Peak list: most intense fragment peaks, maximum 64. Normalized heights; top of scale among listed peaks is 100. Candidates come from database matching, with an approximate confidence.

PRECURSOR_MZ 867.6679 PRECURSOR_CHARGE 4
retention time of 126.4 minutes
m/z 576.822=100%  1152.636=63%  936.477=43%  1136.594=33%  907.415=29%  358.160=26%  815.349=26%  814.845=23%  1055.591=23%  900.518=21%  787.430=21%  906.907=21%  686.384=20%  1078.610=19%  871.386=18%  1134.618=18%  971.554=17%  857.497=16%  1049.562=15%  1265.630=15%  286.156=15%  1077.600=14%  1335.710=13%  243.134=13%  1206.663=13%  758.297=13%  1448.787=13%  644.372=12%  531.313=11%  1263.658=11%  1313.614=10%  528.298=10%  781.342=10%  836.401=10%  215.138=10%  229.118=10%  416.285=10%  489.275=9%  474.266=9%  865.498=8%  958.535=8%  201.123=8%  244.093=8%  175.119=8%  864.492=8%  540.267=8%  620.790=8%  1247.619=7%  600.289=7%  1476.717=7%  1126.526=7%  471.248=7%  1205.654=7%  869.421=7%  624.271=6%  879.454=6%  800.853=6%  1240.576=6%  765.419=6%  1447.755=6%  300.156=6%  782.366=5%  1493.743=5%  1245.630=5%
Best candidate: AKDEEAHPMDEDFLLAIDAGM[Oxidation]PPTGGVGIGIER (strong, 90%)
Mods: oxidation on M21
Calculated monoisotopic mass: 3466.6385 Da
Error: +1.2 ppm
Share of listed intensity explained: 46%
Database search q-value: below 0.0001
Source protein: Lysine--tRNA ligase (lysS, Q6MKP9)
Taxon: Bdellovibrio bacteriovorus
Order not fixed by the main ion series: A1-H7, P8-F13, I17-M21, G25-V27, G28-I29, G30-E32
Identified fragments:
175.119 → y1
244.093 → internal DAG
286.156 → y2-H2O
300.156 → internal AID
471.248 → y10-NH3++
474.266 → y4
528.298 → y11++
576.822 → y12++
644.372 → y6
758.297 → b13++
781.342 → b7
814.845 → b14++
815.349 → b14++ 13C
857.497 → y9
871.386 → b15++
906.907 → b16++
907.415 → b16++ 13C
958.535 → y10
1055.591 → y11
1134.618 → y12-H2O
1152.636 → y12

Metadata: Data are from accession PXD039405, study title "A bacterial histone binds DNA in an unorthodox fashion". Proteins were proteolysed with trypsin. Fragmentation method: HCD.